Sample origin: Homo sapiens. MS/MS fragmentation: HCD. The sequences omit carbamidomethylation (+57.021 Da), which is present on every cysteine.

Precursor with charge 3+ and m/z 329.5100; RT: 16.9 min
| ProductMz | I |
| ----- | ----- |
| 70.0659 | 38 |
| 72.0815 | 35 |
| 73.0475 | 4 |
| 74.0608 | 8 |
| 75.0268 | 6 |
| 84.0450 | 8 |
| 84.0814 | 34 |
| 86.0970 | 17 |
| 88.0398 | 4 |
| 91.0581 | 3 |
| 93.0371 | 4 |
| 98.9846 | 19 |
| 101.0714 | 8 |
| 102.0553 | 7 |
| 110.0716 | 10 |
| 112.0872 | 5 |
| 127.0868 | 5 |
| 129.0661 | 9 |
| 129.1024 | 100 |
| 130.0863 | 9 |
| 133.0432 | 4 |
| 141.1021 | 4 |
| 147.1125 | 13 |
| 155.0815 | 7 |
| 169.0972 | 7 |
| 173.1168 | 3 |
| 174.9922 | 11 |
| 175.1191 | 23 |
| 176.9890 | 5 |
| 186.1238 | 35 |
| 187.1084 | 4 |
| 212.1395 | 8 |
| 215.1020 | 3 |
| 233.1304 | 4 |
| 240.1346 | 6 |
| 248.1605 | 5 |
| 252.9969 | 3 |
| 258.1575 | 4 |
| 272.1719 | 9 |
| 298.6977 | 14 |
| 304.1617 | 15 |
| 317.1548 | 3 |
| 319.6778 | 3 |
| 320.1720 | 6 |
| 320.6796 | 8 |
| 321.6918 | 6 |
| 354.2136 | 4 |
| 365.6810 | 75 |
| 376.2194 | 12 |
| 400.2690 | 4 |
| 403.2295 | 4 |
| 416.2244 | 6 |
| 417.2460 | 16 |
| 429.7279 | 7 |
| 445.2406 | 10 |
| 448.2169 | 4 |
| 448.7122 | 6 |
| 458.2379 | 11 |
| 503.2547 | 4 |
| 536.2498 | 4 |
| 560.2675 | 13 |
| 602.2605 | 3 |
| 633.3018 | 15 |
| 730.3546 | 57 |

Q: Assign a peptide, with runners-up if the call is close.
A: AGKPPCGATK
Confidence: very high

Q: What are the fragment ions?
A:
y1: 147.11
y1++: 74.06
y2: 248.16
y4: 376.22
y5: 536.25
y6: 633.30
y6++: 317.15
y7: 730.35
y7++: 365.68
y8++: 429.73
y9++: 458.24
b2: 129.07
b4: 354.21
y1-H2O: 129.10
y1-NH3: 130.09
b3-NH3: 240.13
b4-NH3++: 169.10
a2: 101.07
imm. P: 70.07
imm. K-NH3: 84.08
imm. C(cam): 133.04

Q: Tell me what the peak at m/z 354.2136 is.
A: The peak at m/z 354.2136 comes from b4, that is, the first 4 residues (AGKP), charge 1+.

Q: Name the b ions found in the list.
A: b2 and b4.

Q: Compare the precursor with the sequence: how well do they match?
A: The mass error is +6.7 ppm, as the calculated m/z is 329.5078.

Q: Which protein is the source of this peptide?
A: Replication termination factor 2 (RTF2, Q9BY42), residues 257 to 266.